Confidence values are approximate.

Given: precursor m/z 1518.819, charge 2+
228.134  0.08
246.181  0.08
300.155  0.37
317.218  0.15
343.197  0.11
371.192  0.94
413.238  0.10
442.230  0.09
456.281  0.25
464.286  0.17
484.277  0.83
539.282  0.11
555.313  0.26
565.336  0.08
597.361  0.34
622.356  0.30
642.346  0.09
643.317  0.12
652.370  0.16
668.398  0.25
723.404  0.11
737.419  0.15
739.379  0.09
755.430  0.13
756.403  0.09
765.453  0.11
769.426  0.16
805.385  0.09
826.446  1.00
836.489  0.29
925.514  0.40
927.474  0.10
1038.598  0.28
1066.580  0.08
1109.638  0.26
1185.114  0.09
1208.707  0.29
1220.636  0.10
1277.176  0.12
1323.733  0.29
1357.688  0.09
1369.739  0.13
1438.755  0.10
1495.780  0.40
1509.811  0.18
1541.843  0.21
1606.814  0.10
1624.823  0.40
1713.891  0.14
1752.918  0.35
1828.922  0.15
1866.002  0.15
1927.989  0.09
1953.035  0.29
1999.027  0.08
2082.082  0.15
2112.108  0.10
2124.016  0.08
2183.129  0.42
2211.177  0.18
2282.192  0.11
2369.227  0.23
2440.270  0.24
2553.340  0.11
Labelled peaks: 826.446: y8+; 371.192: b4+; 484.277: b5+; 2183.129: y21+; 925.514: y9+; 1495.780: y15+; 1624.823: y16+; 300.155: b3+; 1752.918: y17+; 597.361: b6+; 622.356: y6+; 1323.733: y13+; 836.489: b9-H2O+; 1953.035: y19+; 1208.707: y12+; 1038.598: y10+; 1109.638: y11+; 456.281: a5+; 668.398: b7+; 2440.270: y24+; 2369.227: y23+; 1541.843: b15+; 1509.811: parent-H2O++; 2211.177: b22+; 464.286: y4+; 769.426: y7+; 737.419: b8-H2O+; 1866.002: y18+; 1828.922: b18+; 317.218: y3+; 2082.082: y20+; 1713.891: b17+; 755.430: b8+; 1277.176: y25++; 2282.192: y22+; 2553.340: y25+; 343.197: a4+; 1220.636: y24++; 1438.755: y14+; 2112.108: b21+; 1606.814: y16-H2O+; 413.238: internal LDAI; 1185.114: y23++; 1927.989: b19+; 1066.580: b11-H2O+; 246.181: y2+; 1999.027: b20+; 565.336: y5+
Candidate peptides: {"ALDAIIASVTESLKEGDDVALVGFGTFAVK": "90%"}
Calculated monoisotopic mass: 3035.6067 Da | Precursor neutral mass: 3035.623 Da

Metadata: Protein cleavage by trypsin. Fragmentation was carried out by HCD, with Q Exactive HF as the instrument.